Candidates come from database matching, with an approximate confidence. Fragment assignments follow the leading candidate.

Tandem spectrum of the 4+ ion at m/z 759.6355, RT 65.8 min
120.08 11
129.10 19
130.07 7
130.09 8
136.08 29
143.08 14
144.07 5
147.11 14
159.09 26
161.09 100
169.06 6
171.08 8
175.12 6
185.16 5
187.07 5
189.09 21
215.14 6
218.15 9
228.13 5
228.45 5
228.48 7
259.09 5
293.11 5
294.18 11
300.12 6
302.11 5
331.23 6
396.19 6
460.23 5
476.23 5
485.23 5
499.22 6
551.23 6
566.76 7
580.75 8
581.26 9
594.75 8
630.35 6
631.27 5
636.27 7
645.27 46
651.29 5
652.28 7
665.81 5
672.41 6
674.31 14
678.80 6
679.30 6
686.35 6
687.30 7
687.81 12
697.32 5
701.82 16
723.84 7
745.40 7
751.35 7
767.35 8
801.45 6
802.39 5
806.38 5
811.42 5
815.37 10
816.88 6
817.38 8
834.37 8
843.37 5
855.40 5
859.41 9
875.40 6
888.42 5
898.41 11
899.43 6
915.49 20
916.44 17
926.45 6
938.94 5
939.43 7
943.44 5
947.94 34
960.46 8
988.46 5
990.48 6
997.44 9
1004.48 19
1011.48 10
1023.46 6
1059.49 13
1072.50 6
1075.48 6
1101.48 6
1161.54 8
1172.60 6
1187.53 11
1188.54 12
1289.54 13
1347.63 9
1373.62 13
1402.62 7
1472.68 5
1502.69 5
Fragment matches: y1+ +K at 147.11, y2+ +A at 218.15, y3+ +L at 331.23, y6+ +NNI at 672.41, y7+ +E at 801.45, y8+ +N at 915.49, b7+ at 815.37, b18++ at 947.94, b19++ +L at 1004.48, y1-H2O+ at 129.10, y1-NH3+ at 130.09, b3-H2O++ at 175.12, b8-H2O+ at 898.41, b18-NH3++ at 939.43
Candidate sequences:
* IRPSECETLGSNLGHNADLLNENNILAK	high, 90%
Modifications: none | Calculated mass: 3034.5142 Da | Matched intensity: 18% | Bond coverage: 9 of 27 | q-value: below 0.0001 | Source protein: Zinc finger protein 90 homolog (ZFP90, Q8TF47) | Protein positions: 180-207 | Protein's organism: Homo sapiens | Order taken from the database: I1-E7, T8-D18, N23-I25

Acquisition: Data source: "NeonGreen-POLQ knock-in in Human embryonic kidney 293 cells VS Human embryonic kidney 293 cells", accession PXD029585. The analysed material came from Homo sapiens. Recorded for this sample: strain: HEK-293T; material: nuclear extract; extract: mNeonGreen-Trap immunoprecipitation. The proteins were cleaved with trypsin. MS instrument: Orbitrap Exploris 480 | fragmentation: HCD.